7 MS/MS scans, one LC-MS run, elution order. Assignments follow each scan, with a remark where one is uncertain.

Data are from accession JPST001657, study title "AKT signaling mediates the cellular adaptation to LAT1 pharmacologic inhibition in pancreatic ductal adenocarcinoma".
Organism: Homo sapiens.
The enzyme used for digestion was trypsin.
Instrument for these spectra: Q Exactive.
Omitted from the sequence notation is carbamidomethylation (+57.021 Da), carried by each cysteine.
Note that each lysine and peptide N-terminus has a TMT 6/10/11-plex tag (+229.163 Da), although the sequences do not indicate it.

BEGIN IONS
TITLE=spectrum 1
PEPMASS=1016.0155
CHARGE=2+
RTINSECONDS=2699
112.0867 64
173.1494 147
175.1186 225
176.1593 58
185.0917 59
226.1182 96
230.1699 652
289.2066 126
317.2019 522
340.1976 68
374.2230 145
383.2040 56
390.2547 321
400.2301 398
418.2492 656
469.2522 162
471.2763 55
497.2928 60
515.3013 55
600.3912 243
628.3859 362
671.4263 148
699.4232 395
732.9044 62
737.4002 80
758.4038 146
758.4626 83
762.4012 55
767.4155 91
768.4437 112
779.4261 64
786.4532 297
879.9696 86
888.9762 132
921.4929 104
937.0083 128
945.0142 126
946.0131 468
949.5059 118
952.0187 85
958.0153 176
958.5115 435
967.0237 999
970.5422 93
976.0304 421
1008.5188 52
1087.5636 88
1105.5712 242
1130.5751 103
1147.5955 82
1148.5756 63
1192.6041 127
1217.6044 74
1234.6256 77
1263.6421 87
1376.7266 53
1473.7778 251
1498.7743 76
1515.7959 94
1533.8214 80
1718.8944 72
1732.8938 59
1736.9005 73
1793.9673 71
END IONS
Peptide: STPLASPSPSPGRS[Phospho]PQR [99%]
Bonds covered: 10 of 16
Labelled peaks: 175.1186 y1, 400.2301 y3, 317.2019 b1, 418.2492 b2, 515.3013 b3, 628.3859 b4, 699.4232 b5, 786.4532 b6, 970.5422 b8, 732.9044 b13^2, 383.2040 y3-17, 469.2522 y4-98, 779.4261 y7-98, 1147.5955 y11-98, 1234.6256 y12-98, 1515.7959 y15-98, 758.4038 y15-98^2, 497.2928 b3-18, 768.4437 b6-18, 1533.8214 b14-98, 767.4155 b14-98^2, 879.9696 b16-98^2, 289.2066 a1, 390.2547 a2, 600.3912 a4, 671.4263 a5, 758.4626 a6, 967.0237 prec-98^2, 185.0917 int SP, 226.1182 int PQ, 112.0867 imm(R-17), 230.1699 cleaved tag

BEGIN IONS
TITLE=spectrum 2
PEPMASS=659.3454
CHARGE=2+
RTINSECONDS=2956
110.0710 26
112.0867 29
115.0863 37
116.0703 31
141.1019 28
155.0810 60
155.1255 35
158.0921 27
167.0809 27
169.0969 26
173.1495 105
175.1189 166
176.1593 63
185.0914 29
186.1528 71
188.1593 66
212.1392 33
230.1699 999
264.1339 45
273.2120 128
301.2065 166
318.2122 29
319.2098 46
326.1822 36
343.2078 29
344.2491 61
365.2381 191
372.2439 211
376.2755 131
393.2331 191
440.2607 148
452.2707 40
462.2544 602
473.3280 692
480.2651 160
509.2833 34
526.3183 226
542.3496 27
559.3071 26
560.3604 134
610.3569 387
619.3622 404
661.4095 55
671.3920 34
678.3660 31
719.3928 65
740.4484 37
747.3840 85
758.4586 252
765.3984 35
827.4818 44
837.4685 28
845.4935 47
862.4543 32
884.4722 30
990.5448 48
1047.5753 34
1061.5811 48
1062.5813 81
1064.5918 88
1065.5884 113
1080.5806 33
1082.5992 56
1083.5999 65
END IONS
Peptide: YS[Phospho]PTSPK [99%]
Bonds covered: 6 of 6 | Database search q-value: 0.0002
Labelled peaks: 376.2755 y1, 473.3280 y2, 560.3604 y3, 661.4095 y4, 758.4586 y5, 393.2331 b1, 542.3496 y3-18, 740.4484 y5-18, 827.4818 y6-98, 462.2544 b2-98, 559.3071 b3-98, 747.3840 b5-98, 365.2381 a1, 610.3569 prec-98^2, 230.1699 cleaved tag

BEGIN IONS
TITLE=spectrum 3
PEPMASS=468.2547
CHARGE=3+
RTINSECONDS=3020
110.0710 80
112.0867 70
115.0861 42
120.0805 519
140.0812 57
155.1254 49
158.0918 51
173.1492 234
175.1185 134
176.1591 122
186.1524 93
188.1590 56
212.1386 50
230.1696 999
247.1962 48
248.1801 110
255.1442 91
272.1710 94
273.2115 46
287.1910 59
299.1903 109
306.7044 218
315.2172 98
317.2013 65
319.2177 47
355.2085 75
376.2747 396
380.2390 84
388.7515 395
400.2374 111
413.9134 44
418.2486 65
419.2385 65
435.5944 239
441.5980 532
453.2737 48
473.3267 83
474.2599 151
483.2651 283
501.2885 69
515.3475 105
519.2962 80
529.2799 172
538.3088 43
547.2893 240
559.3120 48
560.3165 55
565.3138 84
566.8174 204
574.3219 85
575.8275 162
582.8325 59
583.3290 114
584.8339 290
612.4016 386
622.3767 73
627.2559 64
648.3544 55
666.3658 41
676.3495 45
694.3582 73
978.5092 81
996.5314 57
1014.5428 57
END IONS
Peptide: ST[Phospho]EFPRK [85%] or S[Phospho]TEFPRK [15%]
The site of the modification is ambiguous.
Bonds covered: 5 of 6
Labelled peaks, assuming the first: 376.2747 y1, 315.2172 y3^2, 388.7515 y4^2, 453.2737 y5^2, 317.2013 b1, 627.2559 b3, 515.3475 y2-17, 612.4016 y3-17, 306.7044 y3-17^2, 380.2390 y4-17^2, 400.2374 b2-98, 529.2799 b3-98, 676.3495 b4-98, 435.5944 prec-98^3, 112.0867 imm(R-17), 120.0805 imm(F), 230.1696 cleaved tag

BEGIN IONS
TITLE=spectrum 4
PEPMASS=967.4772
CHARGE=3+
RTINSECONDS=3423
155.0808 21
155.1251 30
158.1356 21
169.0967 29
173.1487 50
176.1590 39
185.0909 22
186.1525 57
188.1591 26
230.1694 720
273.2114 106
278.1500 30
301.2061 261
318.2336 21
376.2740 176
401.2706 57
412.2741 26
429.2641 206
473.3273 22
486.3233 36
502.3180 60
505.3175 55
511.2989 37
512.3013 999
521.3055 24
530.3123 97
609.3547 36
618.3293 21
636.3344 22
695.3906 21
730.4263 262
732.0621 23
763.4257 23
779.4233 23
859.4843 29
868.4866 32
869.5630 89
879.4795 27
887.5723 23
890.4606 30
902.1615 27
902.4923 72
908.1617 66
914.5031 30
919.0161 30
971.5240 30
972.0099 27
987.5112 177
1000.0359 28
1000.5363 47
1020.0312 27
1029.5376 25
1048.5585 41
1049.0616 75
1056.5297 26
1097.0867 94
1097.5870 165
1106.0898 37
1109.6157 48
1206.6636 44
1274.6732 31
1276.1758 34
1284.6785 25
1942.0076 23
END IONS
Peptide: AQT[Phospho]PPGPSLSGSKS[Phospho]PCPQEK [85%] or AQT[Phospho]PPGPSLSGS[Phospho]KSPCPQEK [10%]
The site of the modification is ambiguous.
Bonds covered: 7 of 19
Labelled peaks, assuming the first: 376.2740 y1, 505.3175 y2, 730.4263 y4, 890.4606 y5, 987.5112 y6, 301.2061 b1, 429.2641 b2, 1056.5297 y7-98, 779.4233 y10-98^2, 879.4795 y12-98^2, 971.5240 y14-98^2, 1000.0359 y15-98^2, 1048.5585 y16-98^2, 1097.0867 y17-98^2, 512.3013 b3-98, 609.3547 b4-98, 763.4257 b6-98, 273.2114 a1, 401.2706 a2, 155.0808 int PG, 185.0909 int PS, 502.3180 int GSK, 230.1694 cleaved tag, 1000.5363 y15-98^2 M+1, 1049.0616 y16-98^2 M+1, 1097.5870 y17-98^2 M+1

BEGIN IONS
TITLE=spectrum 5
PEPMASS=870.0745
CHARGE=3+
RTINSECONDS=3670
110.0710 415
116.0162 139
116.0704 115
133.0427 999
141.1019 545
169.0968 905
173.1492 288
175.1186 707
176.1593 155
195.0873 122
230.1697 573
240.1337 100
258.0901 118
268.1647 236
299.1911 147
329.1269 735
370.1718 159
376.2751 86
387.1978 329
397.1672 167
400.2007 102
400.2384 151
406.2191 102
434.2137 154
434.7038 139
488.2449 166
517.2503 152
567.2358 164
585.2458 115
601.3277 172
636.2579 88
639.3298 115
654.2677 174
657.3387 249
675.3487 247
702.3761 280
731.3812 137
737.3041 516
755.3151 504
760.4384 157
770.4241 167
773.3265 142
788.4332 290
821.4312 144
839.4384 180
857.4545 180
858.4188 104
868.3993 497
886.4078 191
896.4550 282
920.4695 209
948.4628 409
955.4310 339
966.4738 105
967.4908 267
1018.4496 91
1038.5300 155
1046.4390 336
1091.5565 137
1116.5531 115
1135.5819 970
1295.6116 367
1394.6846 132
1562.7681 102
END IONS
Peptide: S[Phospho]TSSTLCPAVCPAAGHTLTPDR [95%]
Bonds covered: 17 of 21 | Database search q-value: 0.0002
Labelled peaks: 175.1186 y1, 387.1978 y3, 488.2449 y4, 601.3277 y5, 702.3761 y6, 839.4384 y7, 896.4550 y8, 967.4908 y9, 1038.5300 y10, 1135.5819 y11, 1295.6116 y12, 1394.6846 y13, 1562.7681 y15, 397.1672 b1, 585.2458 b3, 773.3265 b5, 886.4078 b6, 1046.4390 b7, 370.1718 y3-17, 821.4312 y7-18, 400.2384 b2-98, 567.2358 b3-18, 654.2677 b4-18, 675.3487 b5-98, 755.3151 b5-18, 788.4332 b6-98, 868.3993 b6-18, 948.4628 b7-98, 1116.5531 b9-98, 858.4188 a6, 1018.4496 a7, 141.1019 int PA-28, 169.0968 int PA, 195.0873 int GH, 240.1337 int PAA, 258.0901 int CP, 268.1647 int PAV, 329.1269 int CPA, 434.2137 int PAAGH, 110.0710 imm(H), 133.0427 imm(C(cam)), 230.1697 cleaved tag

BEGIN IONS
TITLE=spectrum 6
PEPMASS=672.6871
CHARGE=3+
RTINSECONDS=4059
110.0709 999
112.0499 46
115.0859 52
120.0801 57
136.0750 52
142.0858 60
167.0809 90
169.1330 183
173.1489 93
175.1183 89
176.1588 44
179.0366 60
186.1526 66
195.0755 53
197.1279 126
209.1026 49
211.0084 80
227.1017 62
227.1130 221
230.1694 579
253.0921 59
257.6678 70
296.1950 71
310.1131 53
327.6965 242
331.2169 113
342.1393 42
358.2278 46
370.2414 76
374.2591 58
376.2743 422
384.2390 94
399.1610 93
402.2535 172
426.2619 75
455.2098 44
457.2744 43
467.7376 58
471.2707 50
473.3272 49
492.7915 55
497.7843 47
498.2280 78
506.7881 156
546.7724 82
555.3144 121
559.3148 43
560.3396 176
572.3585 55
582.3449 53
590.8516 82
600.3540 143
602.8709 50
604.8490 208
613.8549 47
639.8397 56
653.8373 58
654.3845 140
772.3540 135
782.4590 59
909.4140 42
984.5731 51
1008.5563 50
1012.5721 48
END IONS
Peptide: QRAS[Phospho]LSSAPVVLVGDHA [98%]
Bonds covered: 7 of 16 | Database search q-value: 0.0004
Labelled peaks: 227.1130 y2, 342.1393 y3, 399.1610 y4, 498.2280 y5, 358.2278 b1, 257.6678 b2^2, 653.8373 b10^2, 209.1026 y2-18, 654.3845 b4-98, 327.6965 b4-98^2, 384.2390 b5-98^2, 467.7376 b6-18^2, 471.2707 b7-98^2, 1012.5721 b8-98, 506.7881 b8-98^2, 546.7724 b8-18^2, 555.3144 b9-98^2, 604.8490 b10-98^2, 296.1950 int PVV, 310.1131 int GDH, 110.0709 imm(H), 230.1694 cleaved tag

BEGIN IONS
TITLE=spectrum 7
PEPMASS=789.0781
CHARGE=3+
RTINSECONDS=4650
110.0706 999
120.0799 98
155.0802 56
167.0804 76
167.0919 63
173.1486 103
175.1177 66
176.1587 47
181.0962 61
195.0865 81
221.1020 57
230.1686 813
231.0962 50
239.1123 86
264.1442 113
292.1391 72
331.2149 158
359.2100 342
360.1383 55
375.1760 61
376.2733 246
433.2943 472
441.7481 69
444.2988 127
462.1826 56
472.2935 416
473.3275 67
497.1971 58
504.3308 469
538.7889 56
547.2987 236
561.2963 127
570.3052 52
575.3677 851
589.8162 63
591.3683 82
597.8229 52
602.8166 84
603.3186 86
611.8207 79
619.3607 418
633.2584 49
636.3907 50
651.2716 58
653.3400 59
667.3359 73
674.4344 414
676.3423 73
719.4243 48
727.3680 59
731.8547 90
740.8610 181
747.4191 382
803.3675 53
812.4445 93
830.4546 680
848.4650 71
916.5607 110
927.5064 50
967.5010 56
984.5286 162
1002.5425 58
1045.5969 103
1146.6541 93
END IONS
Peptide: ELFQT[Phospho]PGHTEELVAAGK [65%] or ELFQTPGHT[Phospho]EELVAAGK [35%]
The site of the modification is ambiguous.
Labelled peaks, assuming the first: 376.2733 y1, 433.2943 y2, 504.3308 y3, 575.3677 y4, 674.4344 y5, 916.5607 y7, 1045.5969 y8, 1146.6541 y9, 359.2100 b1, 472.2935 b2, 619.3607 b3, 747.4191 b4, 830.4546 b5-98, 927.5064 b6-98, 984.5286 b7-98, 561.2963 b8-98^2, 611.8207 b9-98^2, 676.3423 b10-98^2, 740.8610 b11-98^2, 331.2149 a1, 444.2988 a2, 591.3683 a3, 719.4243 a4, 155.0802 int PG, 167.0919 int GH-28, 195.0865 int GH, 221.1020 int HT-18, 231.0962 int TE, 239.1123 int HT, 292.1391 int PGH, 360.1383 int TEE, 497.1971 int HTEE, 651.2716 int PGHTEE, 110.0706 imm(H), 120.0799 imm(F), 230.1686 cleaved tag